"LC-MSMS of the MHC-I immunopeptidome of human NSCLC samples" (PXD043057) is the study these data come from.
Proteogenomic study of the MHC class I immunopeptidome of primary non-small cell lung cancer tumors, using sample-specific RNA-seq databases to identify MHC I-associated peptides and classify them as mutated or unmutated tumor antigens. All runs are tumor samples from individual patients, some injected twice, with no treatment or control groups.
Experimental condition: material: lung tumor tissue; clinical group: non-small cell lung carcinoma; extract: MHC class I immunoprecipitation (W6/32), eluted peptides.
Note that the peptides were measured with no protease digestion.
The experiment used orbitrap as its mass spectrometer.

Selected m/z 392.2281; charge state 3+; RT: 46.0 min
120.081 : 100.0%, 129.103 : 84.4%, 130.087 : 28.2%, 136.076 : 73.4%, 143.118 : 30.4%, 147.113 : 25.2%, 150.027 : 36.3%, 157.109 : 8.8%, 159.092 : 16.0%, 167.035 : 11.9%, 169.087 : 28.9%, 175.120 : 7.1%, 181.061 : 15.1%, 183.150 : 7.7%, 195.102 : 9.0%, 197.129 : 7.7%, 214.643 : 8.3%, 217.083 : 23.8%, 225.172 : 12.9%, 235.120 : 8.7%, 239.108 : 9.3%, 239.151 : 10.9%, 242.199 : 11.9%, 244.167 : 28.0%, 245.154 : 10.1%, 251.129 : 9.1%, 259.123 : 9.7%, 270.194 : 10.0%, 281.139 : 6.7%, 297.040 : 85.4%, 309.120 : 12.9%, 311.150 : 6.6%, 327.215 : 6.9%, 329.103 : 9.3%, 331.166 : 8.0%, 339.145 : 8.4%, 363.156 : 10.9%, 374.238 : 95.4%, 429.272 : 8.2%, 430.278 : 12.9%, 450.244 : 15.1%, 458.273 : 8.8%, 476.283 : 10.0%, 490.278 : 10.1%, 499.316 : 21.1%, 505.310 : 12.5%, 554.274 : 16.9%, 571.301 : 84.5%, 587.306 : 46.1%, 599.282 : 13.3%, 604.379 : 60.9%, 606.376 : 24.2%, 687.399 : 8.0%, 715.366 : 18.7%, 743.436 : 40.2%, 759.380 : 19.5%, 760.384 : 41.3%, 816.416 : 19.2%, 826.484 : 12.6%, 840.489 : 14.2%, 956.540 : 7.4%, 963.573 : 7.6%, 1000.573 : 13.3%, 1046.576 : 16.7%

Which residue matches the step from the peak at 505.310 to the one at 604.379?
The gap equals 99.069 and corresponds to valine (V), which has a residue mass of 99.068.

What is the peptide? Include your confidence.
1. RIWDVRTTK - very high

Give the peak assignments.
y1-H2O: 129.103
y1-NH3: 130.087
y1: 147.113
W immonium: 159.092
a2: 242.199
b2: 270.194
internal VRTT: 458.273
y4: 505.310
b4-NH3: 554.274
b4: 571.301
y5: 604.379
y8-H2O: 1000.573

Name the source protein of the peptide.
THO complex subunit 3 (THOC3, Q96J01), residues 125 to 133.

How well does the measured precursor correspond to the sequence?
The calculated m/z comes out at 392.2279, for an error of +0.5 ppm.

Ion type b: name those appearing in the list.
b2 and b4.

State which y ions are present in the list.
y1, y4 and y5.